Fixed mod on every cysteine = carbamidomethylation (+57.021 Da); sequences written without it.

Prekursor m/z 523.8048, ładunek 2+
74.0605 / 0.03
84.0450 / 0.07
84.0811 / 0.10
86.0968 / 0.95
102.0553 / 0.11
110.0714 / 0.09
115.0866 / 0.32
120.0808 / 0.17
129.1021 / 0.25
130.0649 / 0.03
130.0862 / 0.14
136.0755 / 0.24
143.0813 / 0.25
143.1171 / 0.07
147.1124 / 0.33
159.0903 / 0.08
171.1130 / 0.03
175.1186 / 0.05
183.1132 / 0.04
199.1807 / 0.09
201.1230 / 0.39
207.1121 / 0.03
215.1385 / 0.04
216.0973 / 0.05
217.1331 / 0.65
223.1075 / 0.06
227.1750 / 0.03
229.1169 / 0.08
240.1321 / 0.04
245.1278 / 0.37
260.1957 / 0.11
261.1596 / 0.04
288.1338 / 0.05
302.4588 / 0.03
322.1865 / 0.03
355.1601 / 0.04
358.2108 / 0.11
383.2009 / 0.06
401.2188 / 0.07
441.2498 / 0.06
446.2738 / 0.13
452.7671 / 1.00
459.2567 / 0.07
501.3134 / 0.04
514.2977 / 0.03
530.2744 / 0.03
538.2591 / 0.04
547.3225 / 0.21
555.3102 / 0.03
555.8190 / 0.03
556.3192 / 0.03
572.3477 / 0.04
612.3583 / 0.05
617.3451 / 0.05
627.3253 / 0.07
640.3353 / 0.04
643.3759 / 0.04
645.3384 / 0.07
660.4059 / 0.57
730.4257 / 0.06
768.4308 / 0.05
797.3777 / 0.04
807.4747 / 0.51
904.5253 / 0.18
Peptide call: AAPFLTWLK
Assignment confidence: 99%
PTMs: none; Error: -1.0 ppm; Intensity explained: 75%; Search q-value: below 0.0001; Source protein: Eukaryotic translation initiation factor 5 (A0A7M7QHD9); Position in protein: 383-391; Protein's organism: Nasonia vitripennis; Observed mass: 1045.595 Da; Residues whose order the peaks leave open: none
Annotation: y7++ = 452.7671, immonium L/I = 86.0968, int PF-CO = 217.1331, y5 = 660.4059, y6 = 807.4747, int PF = 245.1278, y1 = 147.1124, a2 = 115.0866, b2 = 143.0813, y1-H2O = 129.1021, y4 = 547.3225, y7 = 904.5253, immonium F = 120.0808, y1-NH3 = 130.0862, y3 = 446.2738, int PFL = 358.2108, y2 = 260.1957, immonium K-NH3 = 84.0811, immonium W = 159.0903, int LTW = 401.2188, int PFLT = 459.2567, int PFLTW = 645.3384, int TW = 288.1338, int FL = 261.1596, int LT = 215.1385, b3 = 240.1321, y5-NH3 = 643.3759, int LTWL = 514.2977, immonium T = 74.0605

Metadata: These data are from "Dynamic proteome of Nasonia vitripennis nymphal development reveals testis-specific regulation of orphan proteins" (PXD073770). The sample is from Nasonia vitripennis. Protein cleavage by trypsin. The spectra were recorded on Q Exactive HF.